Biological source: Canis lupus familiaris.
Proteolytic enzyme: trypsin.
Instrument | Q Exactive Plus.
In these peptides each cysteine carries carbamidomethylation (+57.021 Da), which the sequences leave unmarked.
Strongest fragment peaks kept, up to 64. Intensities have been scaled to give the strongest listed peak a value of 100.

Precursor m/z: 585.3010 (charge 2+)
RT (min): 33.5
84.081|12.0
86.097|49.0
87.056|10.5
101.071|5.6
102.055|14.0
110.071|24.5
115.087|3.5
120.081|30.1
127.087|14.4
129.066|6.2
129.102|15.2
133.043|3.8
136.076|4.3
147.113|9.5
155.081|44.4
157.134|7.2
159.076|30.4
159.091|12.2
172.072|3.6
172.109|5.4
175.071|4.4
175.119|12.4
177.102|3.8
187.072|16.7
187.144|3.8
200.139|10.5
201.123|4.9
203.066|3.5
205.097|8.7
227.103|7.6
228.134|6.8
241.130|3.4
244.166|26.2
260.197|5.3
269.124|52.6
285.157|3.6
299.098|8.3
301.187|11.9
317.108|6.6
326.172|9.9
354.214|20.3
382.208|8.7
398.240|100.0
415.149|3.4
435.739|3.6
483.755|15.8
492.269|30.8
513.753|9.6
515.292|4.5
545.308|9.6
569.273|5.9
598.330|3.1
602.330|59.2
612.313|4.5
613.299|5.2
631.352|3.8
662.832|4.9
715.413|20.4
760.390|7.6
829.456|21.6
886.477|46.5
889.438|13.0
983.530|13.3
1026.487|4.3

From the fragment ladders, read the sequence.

The precursor ion at m/z 585.3010 carries charge 2+, so its neutral mass is 1168.587 Da.

Take water plus a proton (19.018) as the start and read the y series from the C-terminus:
y1 147.113: +128.095 = K
y2 244.166: +97.053 = P
y3 301.187: +57.021 = G
y4 398.240: +97.053 = P
y5 545.308: +147.068 = F
y6 602.330: +57.022 = G
y7 715.413: +113.083 = L/I
y8 829.456: +114.043 = N
y9 886.477: +57.021 = G
y10 983.530: +97.053 = P
Beyond the last y ion, up to the whole peptide (MH+): 186.06 = tentatively W, or A + D, or E + G, order unknown

The steps fix <186.06>PGNLGFPGPK, where a mass stands for residues that they leave open. Each L may be isoleucine.

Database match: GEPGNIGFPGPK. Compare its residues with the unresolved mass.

186.06 Da is GE, whose residues add up to 186.064.
Total: 1168.588 Da calculated, 1168.587 Da from the precursor.

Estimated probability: 0.99
Peak assignments: [(84.081, "immonium K-17"), (86.097, "immonium L/I"), (87.056, "immonium N"), (102.055, "immonium E"), (120.081, "immonium F"), (127.087, "internal-PG-28"), (129.102, "y1-18"), (147.113, "y1"), (155.081, "internal-PG"), (159.076, "a2"), (172.072, "internal-GN"), (177.102, "internal-GF-28"), (187.072, "b2"), (200.139, "internal-NI-28"), (205.097, "internal-GF"), (227.103, "internal-EP"), (228.134, "internal-NI"), (244.166, "y2"), (269.124, "internal-PGN"), (285.157, "internal-GNI"), (301.187, "y3"), (382.208, "internal-PGNI"), (398.240, "y4"), (483.755, "y10-17^2"), (492.269, "y10^2"), (545.308, "y5"), (602.330, "y6"), (715.413, "y7"), (829.456, "y8"), (886.477, "y9"), (983.530, "y10")]